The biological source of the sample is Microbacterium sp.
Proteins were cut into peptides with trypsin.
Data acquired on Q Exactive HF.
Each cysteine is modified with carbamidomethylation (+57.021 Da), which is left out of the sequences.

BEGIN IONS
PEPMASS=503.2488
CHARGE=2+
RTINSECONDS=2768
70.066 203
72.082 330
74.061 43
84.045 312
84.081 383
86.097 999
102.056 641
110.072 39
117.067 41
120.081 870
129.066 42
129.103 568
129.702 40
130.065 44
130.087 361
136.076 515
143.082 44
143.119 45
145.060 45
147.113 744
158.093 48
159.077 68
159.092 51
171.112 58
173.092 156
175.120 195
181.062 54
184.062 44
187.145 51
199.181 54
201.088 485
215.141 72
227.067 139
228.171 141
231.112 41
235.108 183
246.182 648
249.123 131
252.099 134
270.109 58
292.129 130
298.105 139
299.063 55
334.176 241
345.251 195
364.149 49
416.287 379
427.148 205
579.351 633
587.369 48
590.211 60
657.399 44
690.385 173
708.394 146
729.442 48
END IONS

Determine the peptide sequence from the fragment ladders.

From precursor m/z 503.2488 and charge 2+, the neutral mass comes to 1004.483 Da.

Stepping through the y ions from the C-terminus, beginning from water plus a proton (19.018):
y1 147.113: +128.095 = K
y2 246.182: +99.069 = V
y3 345.251: +99.069 = V
y4 416.287: +71.036 = A
y5 579.351: +163.064 = Y
y6 708.394: +129.043 = E
Whole peptide (MH+) minus the last y ion: 297.10 = a gap that may be C(+57.02) + H (this step gives no order)

The b ions, taken from the N-terminus, build up from a proton (1.007):
b 227.067: +226.060 = an unread stretch
b 298.105: +71.038 = A
b 427.148: +129.043 = E
b 590.211: +163.063 = Y

Sequence with mass gaps: <226.060>AEYAVVK.

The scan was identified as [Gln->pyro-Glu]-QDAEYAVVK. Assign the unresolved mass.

226.060 Da is [Gln->pyro-Glu]-QD, whose residues add up to 226.059.
Total: 1004.481 Da calculated, 1004.483 Da from the precursor.

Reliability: 0.99
Annotated peaks: y1 = 147.113, y2 = 246.182, Imm-E = 102.056, y5 = 579.351, y1-H2O = 129.103, Imm-Y = 136.076, internal AE = 201.088, Imm-K-NH3 = 84.081, y4 = 416.287, y1-NH3 = 130.087, Imm-V = 72.082, a1 = 84.045, internal YAV = 334.176, b4 = 427.148, y3 = 345.251, internal YA = 235.108, y6-H2O = 690.385, internal AE-CO = 173.092, y6 = 708.394, y2-H2O = 228.171, b2 = 227.067, b3 = 298.105, b5 = 590.211, a3 = 270.109, internal AV = 171.112, internal AEY = 364.149, internal AV-CO = 143.119